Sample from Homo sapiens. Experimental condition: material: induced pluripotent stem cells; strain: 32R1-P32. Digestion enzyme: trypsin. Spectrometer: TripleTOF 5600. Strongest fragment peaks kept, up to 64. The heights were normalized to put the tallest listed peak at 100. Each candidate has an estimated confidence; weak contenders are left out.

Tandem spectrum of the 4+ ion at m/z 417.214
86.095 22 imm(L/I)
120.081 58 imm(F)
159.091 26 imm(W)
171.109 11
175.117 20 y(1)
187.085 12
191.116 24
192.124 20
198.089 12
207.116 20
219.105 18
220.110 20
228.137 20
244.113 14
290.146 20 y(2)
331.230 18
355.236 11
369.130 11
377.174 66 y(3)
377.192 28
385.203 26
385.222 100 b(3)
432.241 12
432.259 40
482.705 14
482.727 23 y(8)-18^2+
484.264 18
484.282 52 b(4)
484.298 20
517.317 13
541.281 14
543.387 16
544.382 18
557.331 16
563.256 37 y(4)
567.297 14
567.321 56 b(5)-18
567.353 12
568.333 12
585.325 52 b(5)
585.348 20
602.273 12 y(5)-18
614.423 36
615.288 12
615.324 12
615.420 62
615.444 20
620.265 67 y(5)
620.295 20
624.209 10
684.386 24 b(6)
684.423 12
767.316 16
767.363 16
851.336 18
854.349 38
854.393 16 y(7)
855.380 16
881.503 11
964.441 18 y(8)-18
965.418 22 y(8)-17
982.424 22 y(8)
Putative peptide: RLDVTVQSFGWSDR
Probability correct: 90%
Other possibilities: nothing close
Monoisotopic mass: 1664.8271 Da
Bonds covered: 10 of 13